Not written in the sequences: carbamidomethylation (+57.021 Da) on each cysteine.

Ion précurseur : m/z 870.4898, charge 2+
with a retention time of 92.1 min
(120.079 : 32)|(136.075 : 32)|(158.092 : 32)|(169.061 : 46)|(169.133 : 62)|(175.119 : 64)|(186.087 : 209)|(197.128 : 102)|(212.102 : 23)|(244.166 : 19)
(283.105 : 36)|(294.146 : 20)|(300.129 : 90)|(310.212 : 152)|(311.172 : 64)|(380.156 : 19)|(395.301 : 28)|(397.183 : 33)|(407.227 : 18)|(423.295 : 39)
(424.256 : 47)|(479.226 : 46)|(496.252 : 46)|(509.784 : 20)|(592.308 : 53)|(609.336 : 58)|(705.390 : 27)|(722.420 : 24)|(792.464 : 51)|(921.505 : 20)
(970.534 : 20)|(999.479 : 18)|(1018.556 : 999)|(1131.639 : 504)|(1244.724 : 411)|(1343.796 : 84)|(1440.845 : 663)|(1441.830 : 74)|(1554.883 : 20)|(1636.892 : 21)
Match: NANPVIIPELLYLDR (almost certain, 99%)
Precursor mass error: +1.9 ppm | Intensity explained: 94% | Bonds covered: 9 of 14 | Source protein: ubiquitinyl hydrolase 1 (SMACR_08750, A0A8S9A009) | Organism: Sordaria macrospora | Observed mass: 1738.965 Da
Peak assignments: 1018.556 y8 | 1440.845 y12 | 1131.639 y9 | 1244.724 y10 | 186.087 b2 | 310.212 int(PVI) | 197.128 int(PV) | 300.129 b3 | 1343.796 y11 | 175.119 y1 | 311.172 int(NPV) | 169.133 int(PV-CO) | 609.336 b6 | 592.308 b6-NH3 | 792.464 y6 | 424.256 int(NPVI) | 169.061 b2-NH3 | 496.252 b5 | 479.226 b5-NH3 | 423.295 int(PVII) | 283.105 b3-NH3 | 397.183 b4 | 136.075 imm Y | 158.092 a2 | 705.390 b7-NH3 | 722.420 b7 | 212.102 int(NP) | 1554.883 y13 | 921.505 y7 | 509.784 y8(2+) | 380.156 b4-NH3

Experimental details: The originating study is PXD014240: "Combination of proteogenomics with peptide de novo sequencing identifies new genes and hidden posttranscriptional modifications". The sample is from Sordaria macrospora. Sample conditions: strain: R19027 (wild type); genotype: wild type; genome: PRJNA391581; material: mycelium; time: 7 days; medium: BMM liquid medium; method: trypsin digestion, pH 8. Enzyme: trypsin.